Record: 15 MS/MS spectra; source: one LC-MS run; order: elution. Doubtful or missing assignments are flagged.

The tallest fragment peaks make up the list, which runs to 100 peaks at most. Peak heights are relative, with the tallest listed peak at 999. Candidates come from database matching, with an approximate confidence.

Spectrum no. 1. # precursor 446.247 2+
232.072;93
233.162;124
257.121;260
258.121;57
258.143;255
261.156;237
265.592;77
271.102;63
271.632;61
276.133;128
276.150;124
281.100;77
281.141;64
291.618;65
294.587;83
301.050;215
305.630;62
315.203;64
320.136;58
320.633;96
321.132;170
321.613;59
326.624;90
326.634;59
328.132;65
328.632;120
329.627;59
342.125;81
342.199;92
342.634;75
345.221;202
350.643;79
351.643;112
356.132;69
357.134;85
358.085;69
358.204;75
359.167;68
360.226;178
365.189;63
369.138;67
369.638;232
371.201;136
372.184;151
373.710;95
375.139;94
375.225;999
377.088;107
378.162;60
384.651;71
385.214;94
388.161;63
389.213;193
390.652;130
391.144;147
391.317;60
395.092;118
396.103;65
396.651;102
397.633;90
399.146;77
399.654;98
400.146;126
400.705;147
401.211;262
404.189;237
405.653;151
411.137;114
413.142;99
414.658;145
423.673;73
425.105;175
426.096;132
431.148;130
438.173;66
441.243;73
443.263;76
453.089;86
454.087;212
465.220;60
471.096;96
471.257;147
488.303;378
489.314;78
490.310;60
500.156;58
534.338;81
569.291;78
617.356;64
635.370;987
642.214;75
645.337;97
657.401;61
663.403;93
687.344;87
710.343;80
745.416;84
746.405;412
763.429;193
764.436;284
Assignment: [+57.0215]-AQFLVEK, probability 90%
Identified fragments: {"257.121": "b2+", "258.143": "y2-H2O+", "276.150": "y2+", "342.199": "internal-LVE", "360.226": "internal-FLV", "389.213": "internal-QFL", "404.189": "b3+", "488.303": "y4+", "617.356": "y5-H2O+", "635.370": "y5+", "745.416": "y6-H2O+", "746.405": "y6-NH3+", "763.429": "y6+"}

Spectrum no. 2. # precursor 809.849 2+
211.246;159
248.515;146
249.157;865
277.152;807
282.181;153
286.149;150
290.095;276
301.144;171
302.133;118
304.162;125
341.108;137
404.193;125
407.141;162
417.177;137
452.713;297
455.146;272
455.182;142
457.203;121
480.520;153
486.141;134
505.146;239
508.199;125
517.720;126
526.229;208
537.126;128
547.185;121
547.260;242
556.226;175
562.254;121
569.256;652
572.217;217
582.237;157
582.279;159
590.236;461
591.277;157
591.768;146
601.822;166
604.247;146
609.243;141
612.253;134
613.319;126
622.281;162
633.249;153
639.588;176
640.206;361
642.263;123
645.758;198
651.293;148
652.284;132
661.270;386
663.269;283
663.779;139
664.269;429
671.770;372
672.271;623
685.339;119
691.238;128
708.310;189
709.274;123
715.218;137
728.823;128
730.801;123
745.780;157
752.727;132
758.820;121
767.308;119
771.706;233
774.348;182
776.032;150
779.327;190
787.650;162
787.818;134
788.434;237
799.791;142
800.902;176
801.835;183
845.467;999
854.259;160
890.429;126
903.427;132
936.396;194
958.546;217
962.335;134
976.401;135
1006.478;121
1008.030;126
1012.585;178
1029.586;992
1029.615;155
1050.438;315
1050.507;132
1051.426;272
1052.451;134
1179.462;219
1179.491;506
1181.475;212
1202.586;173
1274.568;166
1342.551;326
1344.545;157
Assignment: YLYENTQC[+57.0215]WE[+57.0215]R, probability 35%
Identified fragments: {"249.157": "a2+", "277.152": "b2+", "508.199": "internal-YENT", "547.260": "y3+", "569.256": "b4+", "590.236": "y8++", "663.269": "y9-NH3++", "671.770": "y9++", "936.396": "y6+", "1050.438": "y7+", "1179.491": "y8+", "1342.551": "y9+"}

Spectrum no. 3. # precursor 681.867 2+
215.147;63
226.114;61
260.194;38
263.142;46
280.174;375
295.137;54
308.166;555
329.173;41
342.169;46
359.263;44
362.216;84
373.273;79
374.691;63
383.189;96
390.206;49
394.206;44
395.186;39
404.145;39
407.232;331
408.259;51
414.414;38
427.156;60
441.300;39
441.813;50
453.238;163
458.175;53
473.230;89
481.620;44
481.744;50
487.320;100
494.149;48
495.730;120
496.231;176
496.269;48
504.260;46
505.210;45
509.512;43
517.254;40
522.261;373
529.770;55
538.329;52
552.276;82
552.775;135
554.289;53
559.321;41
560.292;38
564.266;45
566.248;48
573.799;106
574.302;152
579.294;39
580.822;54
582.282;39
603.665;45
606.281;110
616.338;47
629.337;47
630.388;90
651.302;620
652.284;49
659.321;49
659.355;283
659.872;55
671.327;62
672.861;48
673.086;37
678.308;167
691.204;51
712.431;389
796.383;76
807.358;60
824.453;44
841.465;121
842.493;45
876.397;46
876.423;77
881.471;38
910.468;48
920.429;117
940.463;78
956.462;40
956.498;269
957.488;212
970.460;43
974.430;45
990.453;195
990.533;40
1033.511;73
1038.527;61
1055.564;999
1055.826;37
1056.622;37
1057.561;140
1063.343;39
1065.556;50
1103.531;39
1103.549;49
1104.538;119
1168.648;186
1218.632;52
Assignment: [+57.0215]-HLVDEPQNLIK, probability 55%; else H[+57.0215]LVDEPQNLIK, probability 35%
Positional isomers that this scan does not fully resolve.
Identified fragments, assuming the first: {"260.194": "y2+", "280.174": "a2+", "308.166": "b2+", "373.273": "y3+", "407.232": "b3+", "453.238": "internal-PQNL", "487.320": "y4+", "495.730": "b8++", "504.260": "b4-H2O+", "522.261": "b4+", "552.276": "b9++", "651.302": "b5+", "672.861": "parent-H2O++", "712.431": "y6+", "824.453": "y7-NH3+", "841.465": "y7+", "876.423": "b7+", "956.498": "y8+", "990.453": "b8+", "1038.527": "y9-NH3+", "1055.564": "y9+", "1103.549": "b9+", "1168.648": "y10+"}

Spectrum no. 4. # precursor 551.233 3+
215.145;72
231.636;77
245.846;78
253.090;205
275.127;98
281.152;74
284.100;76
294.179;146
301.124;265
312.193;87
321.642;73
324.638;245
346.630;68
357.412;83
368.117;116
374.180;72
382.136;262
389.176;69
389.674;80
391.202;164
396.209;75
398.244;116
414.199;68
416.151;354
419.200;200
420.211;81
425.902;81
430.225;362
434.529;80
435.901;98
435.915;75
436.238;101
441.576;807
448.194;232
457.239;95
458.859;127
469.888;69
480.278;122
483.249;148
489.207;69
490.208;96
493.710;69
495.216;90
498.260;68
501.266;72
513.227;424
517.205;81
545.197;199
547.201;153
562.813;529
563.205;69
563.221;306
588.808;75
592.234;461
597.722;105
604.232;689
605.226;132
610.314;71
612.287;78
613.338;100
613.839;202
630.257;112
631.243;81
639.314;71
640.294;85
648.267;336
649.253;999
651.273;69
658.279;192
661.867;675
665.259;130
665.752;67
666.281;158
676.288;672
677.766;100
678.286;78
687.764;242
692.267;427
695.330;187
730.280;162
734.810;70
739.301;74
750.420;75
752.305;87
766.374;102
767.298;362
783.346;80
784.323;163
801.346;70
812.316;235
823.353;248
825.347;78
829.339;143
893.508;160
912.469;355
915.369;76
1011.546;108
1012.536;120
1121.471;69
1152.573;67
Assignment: QLH[+57.0215]DDYFYHDEL, probability 20%; else [+57.0215]-QLHDDYFYHDEL, probability 15%
Positional isomers that this scan does not fully resolve.
Identified fragments, assuming the first: {"324.638": "b5-H2O++", "416.151": "internal-YHD", "419.200": "b3-NH3+", "448.194": "internal-FYH", "493.710": "y7++", "495.216": "y4-H2O+", "513.227": "y4+", "545.197": "internal-YHDE", "563.221": "internal-FYHD", "630.257": "b9-NH3++", "648.267": "b5-H2O+", "649.253": "b5-NH3+", "658.279": "y5-H2O+", "666.281": "b5+", "676.288": "y5+", "687.764": "b10-NH3++", "801.346": "a6+", "812.316": "b6-NH3+", "823.353": "y6+", "829.339": "b6+", "1121.471": "b8-H2O+"}

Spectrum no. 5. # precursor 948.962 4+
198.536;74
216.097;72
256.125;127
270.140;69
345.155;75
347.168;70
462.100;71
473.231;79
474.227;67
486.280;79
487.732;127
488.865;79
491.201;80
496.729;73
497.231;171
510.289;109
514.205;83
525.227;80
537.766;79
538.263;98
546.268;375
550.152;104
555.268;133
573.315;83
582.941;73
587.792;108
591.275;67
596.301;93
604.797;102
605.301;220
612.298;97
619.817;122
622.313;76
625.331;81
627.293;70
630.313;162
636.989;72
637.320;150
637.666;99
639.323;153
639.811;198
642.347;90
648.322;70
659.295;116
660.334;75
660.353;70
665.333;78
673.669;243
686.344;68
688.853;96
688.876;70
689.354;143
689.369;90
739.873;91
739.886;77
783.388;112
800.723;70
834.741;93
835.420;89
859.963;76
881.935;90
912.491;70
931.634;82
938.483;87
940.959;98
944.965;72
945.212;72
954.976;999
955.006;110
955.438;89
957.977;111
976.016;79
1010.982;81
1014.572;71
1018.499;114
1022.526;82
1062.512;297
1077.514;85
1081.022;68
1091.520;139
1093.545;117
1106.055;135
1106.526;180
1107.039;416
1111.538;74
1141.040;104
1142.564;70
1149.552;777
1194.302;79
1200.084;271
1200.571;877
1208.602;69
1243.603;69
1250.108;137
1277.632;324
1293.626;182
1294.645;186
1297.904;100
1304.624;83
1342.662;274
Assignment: QSSGLYSLSSVVSVTSSSQPVTC[+57.0215]NVAH[+57.0215]PATNTKVDK, probability 25%; else QSSGLYSLSSVVSVTSSSQPVTC[+57.0215]NVAHPATNTKVD[+57.0215]K, probability 5%
Positional isomers that this scan does not fully resolve.
Identified fragments, assuming the first: {"216.097": "b2+", "473.231": "b5+", "573.315": "y5-NH3+", "619.817": "y11++", "636.989": "y17+++", "637.320": "y17+++ isotope", "660.353": "y12-H2O++", "954.976": "y17++", "1062.512": "y19++", "1091.520": "b11-H2O+", "1106.055": "y20++", "1141.040": "y21-NH3++", "1149.552": "y21++", "1200.084": "y22++", "1208.602": "b12+", "1277.632": "b13-H2O+", "1342.662": "y25++"}

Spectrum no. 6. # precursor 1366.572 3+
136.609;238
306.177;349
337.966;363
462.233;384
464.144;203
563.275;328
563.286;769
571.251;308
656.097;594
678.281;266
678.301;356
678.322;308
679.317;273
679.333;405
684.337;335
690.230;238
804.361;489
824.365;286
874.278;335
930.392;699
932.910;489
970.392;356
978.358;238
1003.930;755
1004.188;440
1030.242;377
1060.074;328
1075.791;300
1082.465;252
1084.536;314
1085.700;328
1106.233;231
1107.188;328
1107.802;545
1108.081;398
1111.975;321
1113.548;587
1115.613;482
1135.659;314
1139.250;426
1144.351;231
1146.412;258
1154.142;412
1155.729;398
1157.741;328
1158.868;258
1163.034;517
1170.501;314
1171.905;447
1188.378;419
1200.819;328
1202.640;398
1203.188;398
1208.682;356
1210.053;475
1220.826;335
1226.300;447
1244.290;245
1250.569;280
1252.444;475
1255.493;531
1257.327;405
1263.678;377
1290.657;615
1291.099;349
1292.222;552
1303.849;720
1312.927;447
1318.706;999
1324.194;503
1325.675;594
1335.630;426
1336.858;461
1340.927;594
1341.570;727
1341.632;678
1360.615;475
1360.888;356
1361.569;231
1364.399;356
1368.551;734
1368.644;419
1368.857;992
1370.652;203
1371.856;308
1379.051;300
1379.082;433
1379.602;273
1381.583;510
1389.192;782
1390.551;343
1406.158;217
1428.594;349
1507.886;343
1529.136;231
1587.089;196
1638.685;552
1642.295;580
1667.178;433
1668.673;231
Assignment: [+57.0215]-YIQTDSGPYC[+57.0215]VPC[+57.0215]YDNTFANTC[+57.0215]AEC[+57.0215]QQLIGHDSR, probability 35%
Identified fragments: {"306.177": "a2+", "462.233": "b3+", "563.286": "b4+", "571.251": "y5+", "678.301": "b5+", "684.337": "y6+", "804.361": "b7-H2O+", "930.392": "y16++", "1003.930": "y17++", "1082.465": "b9+", "1341.570": "b11+", "1360.888": "parent-NH3+++", "1379.082": "y23++", "1428.594": "y24++", "1638.685": "y27++", "1667.178": "y28++"}

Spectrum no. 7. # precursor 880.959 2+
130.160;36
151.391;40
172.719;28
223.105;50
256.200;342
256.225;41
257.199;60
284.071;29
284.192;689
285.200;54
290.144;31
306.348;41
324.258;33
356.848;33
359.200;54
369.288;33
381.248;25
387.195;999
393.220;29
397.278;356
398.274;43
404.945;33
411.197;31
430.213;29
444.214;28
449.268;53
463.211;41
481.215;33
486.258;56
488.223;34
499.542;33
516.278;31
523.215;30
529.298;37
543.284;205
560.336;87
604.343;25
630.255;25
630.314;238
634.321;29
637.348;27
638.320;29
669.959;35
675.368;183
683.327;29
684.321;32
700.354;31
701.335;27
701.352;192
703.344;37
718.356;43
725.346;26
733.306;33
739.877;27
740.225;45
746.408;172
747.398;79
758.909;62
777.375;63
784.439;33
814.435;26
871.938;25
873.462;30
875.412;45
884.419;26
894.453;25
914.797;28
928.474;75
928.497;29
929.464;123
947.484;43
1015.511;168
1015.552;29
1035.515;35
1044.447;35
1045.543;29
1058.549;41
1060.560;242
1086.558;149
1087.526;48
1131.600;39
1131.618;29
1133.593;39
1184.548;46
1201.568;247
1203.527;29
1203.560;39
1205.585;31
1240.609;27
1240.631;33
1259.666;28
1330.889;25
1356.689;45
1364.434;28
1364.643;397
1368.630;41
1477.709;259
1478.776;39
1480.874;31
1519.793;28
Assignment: [+57.0215]-LLIYGASNLEDGVPSR, probability 40%
Identified fragments: {"256.200": "a2+", "284.192": "b2+", "359.200": "y3+", "369.288": "a3+", "397.278": "b3+", "560.336": "b4+", "630.314": "y6+", "871.938": "parent-H2O++", "1131.600": "b10+", "1184.548": "y12-NH3+", "1201.568": "y12+", "1364.643": "y13+", "1477.709": "y14+"}

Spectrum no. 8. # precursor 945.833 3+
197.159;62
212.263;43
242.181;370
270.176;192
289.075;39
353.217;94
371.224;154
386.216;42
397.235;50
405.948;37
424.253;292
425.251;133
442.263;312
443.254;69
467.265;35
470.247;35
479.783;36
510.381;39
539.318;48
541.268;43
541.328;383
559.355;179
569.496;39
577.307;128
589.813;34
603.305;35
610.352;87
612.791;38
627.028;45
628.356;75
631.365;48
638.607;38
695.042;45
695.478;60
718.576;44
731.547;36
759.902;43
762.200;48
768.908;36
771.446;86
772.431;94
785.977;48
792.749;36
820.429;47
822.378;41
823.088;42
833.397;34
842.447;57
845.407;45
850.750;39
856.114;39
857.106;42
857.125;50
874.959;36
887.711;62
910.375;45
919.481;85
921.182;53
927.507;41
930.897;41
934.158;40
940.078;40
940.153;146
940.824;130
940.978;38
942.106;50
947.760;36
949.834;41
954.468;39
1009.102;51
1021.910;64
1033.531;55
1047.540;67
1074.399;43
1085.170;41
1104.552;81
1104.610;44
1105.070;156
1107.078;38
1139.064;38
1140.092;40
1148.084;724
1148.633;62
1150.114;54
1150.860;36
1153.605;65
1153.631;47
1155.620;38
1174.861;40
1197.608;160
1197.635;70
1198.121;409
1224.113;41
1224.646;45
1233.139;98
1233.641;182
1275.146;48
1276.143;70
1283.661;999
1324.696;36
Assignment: [+57.0215]-LVTAVSNNTIQVHTFPEGVPDGILTR, probability 40%
Identified fragments: {"242.181": "a2+", "270.176": "b2+", "353.217": "b3-H2O+", "371.224": "b3+", "386.216": "y7++", "424.253": "b4-H2O+", "442.263": "b4+", "541.328": "b5+", "559.355": "y5+", "577.307": "y11++", "610.352": "b6-H2O+", "628.356": "b6+", "759.902": "b14-NH3++", "771.446": "y7+", "874.959": "y16-NH3++", "927.507": "y9+", "940.153": "parent-NH3+++", "1047.540": "y19++", "1104.552": "y20++", "1139.064": "b21++", "1148.084": "y21++", "1153.631": "y11+", "1197.635": "y22++", "1224.113": "b23++", "1224.646": "y23-NH3++", "1233.139": "y23++", "1233.641": "y23++ isotope", "1275.146": "y24-NH3++", "1283.661": "y24++", "1324.696": "y25-NH3++"}

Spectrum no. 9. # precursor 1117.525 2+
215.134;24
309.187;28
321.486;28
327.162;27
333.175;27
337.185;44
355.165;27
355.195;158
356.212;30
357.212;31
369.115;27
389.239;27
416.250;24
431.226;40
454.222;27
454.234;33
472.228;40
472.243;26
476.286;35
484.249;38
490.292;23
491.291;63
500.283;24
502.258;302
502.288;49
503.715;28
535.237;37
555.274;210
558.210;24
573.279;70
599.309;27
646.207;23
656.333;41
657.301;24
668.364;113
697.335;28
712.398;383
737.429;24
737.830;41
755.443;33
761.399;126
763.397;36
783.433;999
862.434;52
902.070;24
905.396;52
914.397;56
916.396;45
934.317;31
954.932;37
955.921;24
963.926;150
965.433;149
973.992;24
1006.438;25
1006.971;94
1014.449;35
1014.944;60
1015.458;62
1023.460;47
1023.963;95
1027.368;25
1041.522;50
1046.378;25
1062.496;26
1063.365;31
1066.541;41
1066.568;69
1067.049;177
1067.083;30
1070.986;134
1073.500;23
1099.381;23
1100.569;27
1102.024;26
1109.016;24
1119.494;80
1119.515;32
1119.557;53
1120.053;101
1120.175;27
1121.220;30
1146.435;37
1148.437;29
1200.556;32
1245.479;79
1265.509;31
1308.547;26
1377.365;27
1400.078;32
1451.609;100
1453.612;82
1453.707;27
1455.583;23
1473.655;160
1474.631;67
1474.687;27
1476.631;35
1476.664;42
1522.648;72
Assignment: APSVFPLAPC[+57.0215]C[+57.0215]GDTPSSTVTLG, probability 90%
Identified fragments: {"337.185": "b4-H2O+", "355.195": "b4+", "389.239": "y4+", "431.226": "internal-PSVF", "484.249": "b5-H2O+", "490.292": "y5+", "502.258": "b5+", "599.309": "b6+", "712.398": "b7+", "755.443": "a8+", "761.399": "y8+", "783.433": "b8+", "1109.016": "parent-NH3++", "1200.556": "b11+", "1451.609": "y14+", "1473.655": "b14+", "1522.648": "y15+"}

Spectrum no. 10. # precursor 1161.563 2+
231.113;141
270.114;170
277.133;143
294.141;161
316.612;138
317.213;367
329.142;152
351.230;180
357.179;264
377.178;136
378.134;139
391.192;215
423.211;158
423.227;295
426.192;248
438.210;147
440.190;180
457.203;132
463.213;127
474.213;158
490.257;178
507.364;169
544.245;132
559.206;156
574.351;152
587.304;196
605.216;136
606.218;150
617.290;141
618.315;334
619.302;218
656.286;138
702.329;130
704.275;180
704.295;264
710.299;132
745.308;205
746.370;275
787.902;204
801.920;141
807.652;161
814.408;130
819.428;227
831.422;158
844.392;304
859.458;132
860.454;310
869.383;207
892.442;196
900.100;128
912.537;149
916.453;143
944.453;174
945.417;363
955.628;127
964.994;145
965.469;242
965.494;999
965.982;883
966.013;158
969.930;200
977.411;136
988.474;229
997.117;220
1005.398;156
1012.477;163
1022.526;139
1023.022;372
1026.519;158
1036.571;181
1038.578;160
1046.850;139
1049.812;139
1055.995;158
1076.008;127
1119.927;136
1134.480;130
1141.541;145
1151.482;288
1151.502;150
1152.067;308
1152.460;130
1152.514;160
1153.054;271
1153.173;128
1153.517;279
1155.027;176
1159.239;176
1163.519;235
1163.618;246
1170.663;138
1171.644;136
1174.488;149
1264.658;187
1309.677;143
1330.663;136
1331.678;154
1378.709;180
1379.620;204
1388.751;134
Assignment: IGSSELQEFC[+57.0215]PTILQQLDSR at M+1, probability 50%
Identified fragments: {"377.178": "y3+", "474.213": "b5+", "490.257": "y4+", "587.304": "b6+", "618.315": "y5+", "746.370": "y6+", "844.392": "b8+", "859.458": "y7+", "860.454": "y7+ isotope", "1076.008": "y18++", "1134.480": "b10-NH3+", "1151.502": "b10+", "1152.067": "parent-H2O++", "1152.514": "b10+ isotope", "1170.663": "y10+", "1330.663": "y11+"}

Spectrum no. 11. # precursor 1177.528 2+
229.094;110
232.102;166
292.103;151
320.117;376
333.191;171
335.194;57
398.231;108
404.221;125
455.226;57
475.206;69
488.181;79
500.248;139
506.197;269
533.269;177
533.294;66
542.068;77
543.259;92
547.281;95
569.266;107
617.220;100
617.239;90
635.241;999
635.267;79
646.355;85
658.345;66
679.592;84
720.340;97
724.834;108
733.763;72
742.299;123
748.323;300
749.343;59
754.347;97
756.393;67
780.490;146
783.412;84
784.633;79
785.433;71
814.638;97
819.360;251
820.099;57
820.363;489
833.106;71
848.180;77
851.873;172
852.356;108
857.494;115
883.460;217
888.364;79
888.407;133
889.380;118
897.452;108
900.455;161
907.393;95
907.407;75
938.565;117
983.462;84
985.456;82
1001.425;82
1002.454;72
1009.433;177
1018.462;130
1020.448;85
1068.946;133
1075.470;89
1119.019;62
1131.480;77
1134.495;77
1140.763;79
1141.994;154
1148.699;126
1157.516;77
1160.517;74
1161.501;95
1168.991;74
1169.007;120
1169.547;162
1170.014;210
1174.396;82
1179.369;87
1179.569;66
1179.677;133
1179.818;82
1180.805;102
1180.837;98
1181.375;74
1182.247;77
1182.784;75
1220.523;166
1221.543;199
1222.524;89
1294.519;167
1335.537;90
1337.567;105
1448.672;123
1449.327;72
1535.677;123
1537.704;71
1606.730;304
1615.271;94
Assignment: [+57.0215]-DFWELASLDC[+57.0215]YNHLAEWK, probability 70%
Identified fragments: {"320.117": "b2+", "333.191": "y2+", "488.181": "b3-H2O+", "500.248": "internal-WELA", "506.197": "b3+", "533.269": "y4+", "617.239": "b4-H2O+", "635.241": "b4+", "646.355": "y5+", "724.834": "y11++", "748.323": "b5+", "783.412": "y6+", "819.360": "b6+", "897.452": "y7+", "1009.433": "y16-NH3++", "1134.495": "b9+", "1169.007": "parent-NH3++", "1220.523": "y9+", "1294.519": "b10+", "1448.672": "y11+", "1535.677": "y12+", "1606.730": "y13+"}

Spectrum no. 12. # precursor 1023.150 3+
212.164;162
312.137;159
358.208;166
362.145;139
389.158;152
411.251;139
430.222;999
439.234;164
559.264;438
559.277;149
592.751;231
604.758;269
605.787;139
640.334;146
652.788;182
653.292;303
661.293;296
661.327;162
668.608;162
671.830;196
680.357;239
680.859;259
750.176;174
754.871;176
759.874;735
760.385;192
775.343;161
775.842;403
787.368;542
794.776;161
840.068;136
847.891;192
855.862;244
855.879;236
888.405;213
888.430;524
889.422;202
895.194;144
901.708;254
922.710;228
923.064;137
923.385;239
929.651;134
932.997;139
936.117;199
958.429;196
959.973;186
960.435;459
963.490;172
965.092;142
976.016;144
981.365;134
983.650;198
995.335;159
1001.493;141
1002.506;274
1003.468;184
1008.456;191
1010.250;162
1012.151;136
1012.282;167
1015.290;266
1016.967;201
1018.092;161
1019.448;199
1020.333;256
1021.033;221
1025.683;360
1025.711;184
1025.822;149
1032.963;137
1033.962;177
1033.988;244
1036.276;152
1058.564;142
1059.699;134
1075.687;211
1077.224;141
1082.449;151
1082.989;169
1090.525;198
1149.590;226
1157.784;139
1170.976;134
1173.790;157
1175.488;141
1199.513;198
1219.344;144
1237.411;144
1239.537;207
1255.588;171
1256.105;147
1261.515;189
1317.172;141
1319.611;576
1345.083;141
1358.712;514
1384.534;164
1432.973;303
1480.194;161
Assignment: QHN[+0.9840]GNLEEIDGLLDC[+57.0215]PIFLTDLEPGEK, probability 60%; else QHNGN[+0.9840]LEEIDGLLDC[+57.0215]PIFLTDLEPGEK, probability 10%
Positional isomers that this scan does not fully resolve.
Identified fragments, assuming the first: {"358.208": "internal-PIF", "389.158": "b7-NH3++", "430.222": "y4+", "559.277": "y5+", "604.758": "b11++", "652.788": "b12-NH3++", "661.293": "b12++", "759.874": "y13++", "775.343": "b14++", "787.368": "y7+", "888.430": "y8+", "923.385": "b8+", "960.435": "b17++", "1001.493": "y9+", "1019.448": "b9-NH3+", "1033.988": "b18++", "1090.525": "b19++", "1319.611": "b23++", "1358.712": "y12+"}

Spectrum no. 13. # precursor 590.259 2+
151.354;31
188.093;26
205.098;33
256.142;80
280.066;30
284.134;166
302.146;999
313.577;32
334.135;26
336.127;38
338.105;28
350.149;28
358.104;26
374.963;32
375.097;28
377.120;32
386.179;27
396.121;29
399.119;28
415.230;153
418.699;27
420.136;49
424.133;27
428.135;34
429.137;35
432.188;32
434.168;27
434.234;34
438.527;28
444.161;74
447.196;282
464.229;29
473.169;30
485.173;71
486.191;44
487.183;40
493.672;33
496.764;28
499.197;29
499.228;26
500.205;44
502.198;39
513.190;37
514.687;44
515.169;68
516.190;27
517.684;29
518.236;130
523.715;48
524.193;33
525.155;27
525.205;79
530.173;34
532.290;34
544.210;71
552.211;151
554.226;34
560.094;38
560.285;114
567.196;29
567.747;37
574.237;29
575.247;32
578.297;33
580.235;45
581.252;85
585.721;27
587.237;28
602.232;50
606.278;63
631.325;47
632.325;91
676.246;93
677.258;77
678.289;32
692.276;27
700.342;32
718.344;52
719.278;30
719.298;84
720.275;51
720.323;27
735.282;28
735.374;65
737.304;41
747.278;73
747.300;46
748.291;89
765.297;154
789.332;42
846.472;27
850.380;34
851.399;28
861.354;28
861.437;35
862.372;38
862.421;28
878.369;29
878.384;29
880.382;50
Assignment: ASC[+57.0215]PWYLPW, probability 90%
Identified fragments: {"205.098": "y1+", "302.146": "y2+", "415.230": "y3+", "560.285": "y4-H2O+", "574.237": "a5+", "578.297": "y4+", "581.252": "parent-H2O++", "602.232": "b5+", "737.304": "a6+", "747.300": "b6-H2O+", "765.297": "b6+", "861.437": "y6+", "878.384": "b7+"}

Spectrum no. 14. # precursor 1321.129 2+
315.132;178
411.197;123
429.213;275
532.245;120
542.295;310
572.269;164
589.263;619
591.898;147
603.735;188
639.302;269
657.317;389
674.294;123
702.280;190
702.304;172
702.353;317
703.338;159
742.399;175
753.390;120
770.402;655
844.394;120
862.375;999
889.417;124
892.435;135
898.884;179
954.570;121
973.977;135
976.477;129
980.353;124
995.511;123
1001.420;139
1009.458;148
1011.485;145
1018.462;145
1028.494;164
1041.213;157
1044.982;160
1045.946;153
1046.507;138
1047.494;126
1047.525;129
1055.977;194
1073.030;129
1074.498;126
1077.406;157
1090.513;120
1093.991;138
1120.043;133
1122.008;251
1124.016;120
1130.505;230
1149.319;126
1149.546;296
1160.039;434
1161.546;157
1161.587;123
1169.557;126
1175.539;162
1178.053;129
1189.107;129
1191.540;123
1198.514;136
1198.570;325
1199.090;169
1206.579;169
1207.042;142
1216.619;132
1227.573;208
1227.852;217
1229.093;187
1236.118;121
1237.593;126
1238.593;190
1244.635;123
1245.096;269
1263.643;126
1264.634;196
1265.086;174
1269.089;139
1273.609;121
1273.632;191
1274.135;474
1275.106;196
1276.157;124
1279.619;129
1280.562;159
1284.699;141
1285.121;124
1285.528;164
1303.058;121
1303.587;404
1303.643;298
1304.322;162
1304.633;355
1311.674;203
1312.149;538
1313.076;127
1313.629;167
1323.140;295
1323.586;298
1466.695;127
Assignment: EWIIDLPQNEDIEAIC[+57.0215]LGQGWAA, probability 99%
Identified fragments: {"411.197": "b3-H2O+", "429.213": "b3+", "532.245": "y5+", "542.295": "b4+", "589.263": "y6+", "639.302": "b5-H2O+", "657.317": "b5+", "702.353": "y7+", "770.402": "b6+", "862.375": "y8+", "995.511": "b8+", "1046.507": "y10+", "1175.539": "y11+", "1238.593": "b10+", "1466.695": "b12+"}

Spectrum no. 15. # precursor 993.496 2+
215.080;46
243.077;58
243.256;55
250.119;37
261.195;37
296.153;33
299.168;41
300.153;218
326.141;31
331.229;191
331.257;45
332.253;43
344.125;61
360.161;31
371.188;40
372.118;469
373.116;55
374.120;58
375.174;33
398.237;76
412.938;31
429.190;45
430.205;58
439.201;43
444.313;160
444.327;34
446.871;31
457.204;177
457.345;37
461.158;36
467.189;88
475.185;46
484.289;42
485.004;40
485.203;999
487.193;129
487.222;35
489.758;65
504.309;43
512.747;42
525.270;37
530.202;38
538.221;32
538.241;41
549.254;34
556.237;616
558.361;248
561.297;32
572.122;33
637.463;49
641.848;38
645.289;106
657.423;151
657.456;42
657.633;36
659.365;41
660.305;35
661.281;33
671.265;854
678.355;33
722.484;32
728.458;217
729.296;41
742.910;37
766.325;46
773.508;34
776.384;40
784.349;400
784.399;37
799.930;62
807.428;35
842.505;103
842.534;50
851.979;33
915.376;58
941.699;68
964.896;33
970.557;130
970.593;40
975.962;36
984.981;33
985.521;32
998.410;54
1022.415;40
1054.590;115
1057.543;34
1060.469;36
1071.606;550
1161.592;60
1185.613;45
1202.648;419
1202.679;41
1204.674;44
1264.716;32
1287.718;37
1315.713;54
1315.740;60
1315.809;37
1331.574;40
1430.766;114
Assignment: C[+39.9949]VELADLMTQNAVNLAIK, probability 75%
Identified fragments: {"215.080": "a2+", "243.077": "b2+", "299.168": "internal-NLA", "300.153": "internal-LAD", "331.229": "y3+", "344.125": "a3+", "372.118": "b3+", "398.237": "internal-AVNL", "444.313": "y4+", "467.189": "b4-H2O+", "485.203": "b4+", "538.221": "b5-H2O+", "556.237": "b5+", "558.361": "y5+", "657.423": "y6+", "671.265": "b6+", "728.458": "y7+", "766.325": "b7-H2O+", "784.349": "b7+", "842.505": "y8+", "915.376": "b8+", "970.557": "y9+", "984.981": "parent-NH3++", "998.410": "b9-H2O+", "1054.590": "y10-NH3+", "1071.606": "y10+", "1185.613": "y11-NH3+", "1202.648": "y11+", "1315.740": "y12+", "1430.766": "y13+"}

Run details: Origin (species): Homo sapiens. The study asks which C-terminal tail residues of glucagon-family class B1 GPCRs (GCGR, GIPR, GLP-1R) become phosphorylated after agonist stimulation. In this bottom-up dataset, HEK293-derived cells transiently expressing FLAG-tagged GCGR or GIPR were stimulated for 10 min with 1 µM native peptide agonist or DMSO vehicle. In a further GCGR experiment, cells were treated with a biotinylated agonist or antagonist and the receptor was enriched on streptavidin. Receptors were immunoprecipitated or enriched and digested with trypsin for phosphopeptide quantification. Cleaved with trypsin.